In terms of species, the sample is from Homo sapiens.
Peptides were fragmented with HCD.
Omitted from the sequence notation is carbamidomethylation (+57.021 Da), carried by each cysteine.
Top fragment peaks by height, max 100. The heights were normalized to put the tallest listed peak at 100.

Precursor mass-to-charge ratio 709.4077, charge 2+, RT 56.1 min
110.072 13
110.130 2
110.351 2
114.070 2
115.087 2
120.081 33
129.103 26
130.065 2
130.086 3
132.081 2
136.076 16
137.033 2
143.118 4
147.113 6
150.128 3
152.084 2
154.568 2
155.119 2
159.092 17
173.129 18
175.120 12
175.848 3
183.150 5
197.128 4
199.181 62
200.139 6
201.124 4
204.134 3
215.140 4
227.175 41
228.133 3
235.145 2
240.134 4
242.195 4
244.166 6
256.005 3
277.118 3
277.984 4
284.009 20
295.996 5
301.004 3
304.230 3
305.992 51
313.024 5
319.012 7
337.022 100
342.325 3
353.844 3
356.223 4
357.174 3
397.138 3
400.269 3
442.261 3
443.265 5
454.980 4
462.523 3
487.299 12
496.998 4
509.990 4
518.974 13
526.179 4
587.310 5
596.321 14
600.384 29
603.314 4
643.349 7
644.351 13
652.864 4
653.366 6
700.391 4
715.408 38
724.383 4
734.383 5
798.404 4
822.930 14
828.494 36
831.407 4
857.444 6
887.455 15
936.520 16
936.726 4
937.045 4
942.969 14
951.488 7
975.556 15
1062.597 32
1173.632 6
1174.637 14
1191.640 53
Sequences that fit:
1. LIESFLDISRPK [99%]
Formula: C65H108N16O19
Calculated monoisotopic mass: 1416.7977 Da
Precursor mass error: +2.2 ppm
Bond coverage: 11 of 11
Protein match: DNA damage-binding protein 1 (DDB1, Q16531)
Residues: 1093-1104
Organism: Homo sapiens
Peak assignments:
120.08	F immonium
129.10	y1-H2O
130.09	y1-NH3
147.11	y1
173.13	int. IS-CO
199.18	a2
201.12	int. IS
227.18	b2
244.17	y2
356.22	b3
400.27	y3
487.30	y4
587.31	y10-H2O²⁺
596.32	y10²⁺
600.38	y5
644.35	y11-NH3²⁺
652.86	y11²⁺
653.37	y11²⁺ isotope
700.39	precursor-H2O²⁺
715.41	y6
828.49	y7
975.56	y8
1062.60	y9
1173.63	y10-H2O
1174.64	b10
1191.64	y10